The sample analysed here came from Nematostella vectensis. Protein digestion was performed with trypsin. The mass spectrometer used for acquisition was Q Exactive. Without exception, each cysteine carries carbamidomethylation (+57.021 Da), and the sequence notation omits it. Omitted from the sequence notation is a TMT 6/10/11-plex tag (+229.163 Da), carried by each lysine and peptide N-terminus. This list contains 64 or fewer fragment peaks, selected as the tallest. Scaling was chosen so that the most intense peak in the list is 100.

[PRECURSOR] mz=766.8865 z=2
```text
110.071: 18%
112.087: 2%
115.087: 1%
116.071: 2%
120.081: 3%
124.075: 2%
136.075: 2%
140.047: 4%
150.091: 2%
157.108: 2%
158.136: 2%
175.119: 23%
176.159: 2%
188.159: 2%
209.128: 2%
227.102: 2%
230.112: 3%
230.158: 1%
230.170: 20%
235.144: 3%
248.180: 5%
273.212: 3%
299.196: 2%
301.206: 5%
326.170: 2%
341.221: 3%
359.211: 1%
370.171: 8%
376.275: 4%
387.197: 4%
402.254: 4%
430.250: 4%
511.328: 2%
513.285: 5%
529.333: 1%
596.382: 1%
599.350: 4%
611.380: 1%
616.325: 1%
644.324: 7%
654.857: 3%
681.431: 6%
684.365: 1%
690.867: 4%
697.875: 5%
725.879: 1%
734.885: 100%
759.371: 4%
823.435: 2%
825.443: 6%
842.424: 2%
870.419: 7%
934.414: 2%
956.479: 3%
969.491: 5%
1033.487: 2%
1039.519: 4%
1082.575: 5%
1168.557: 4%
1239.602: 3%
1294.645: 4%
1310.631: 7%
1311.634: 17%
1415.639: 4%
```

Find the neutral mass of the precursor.
The expression (m/z − 1.00728) × 2 evaluates to 1531.758 Da.

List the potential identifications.
AEM[Oxidation]MPEVLPDR (very likely, 95%) / AEMM[Oxidation]PEVLPDR (long shot, 5%)

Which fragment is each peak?
175.119 -> y1; 387.197 -> y3; 599.350 -> y5; 825.443 -> y7; 956.479 -> y8; 301.206 -> b1; 430.250 -> b2; 934.414 -> b6; 1033.487 -> b7; 157.108 -> y1-H2O; 370.171 -> y3-NH3; 1039.519 -> y9-CH4SO; 1168.557 -> y10-CH4SO; 513.285 -> b3-CH4SO; 644.324 -> b4-CH4SO; 870.419 -> b6-CH4SO; 969.491 -> b7-CH4SO; 1082.575 -> b8-CH4SO; 1294.645 -> b10-CH4SO; 273.212 -> a1; 402.254 -> a2; 734.885 -> precursor-CH4SO 2+; 112.087 -> immonium R-NH3; 230.170 -> whole tag

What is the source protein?
Thypedin (NEMVEDRAFT_v1g238389, A7RHW3), residues 116 to 126.

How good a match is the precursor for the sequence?
Calculated m/z: 766.8861; error: +0.5 ppm.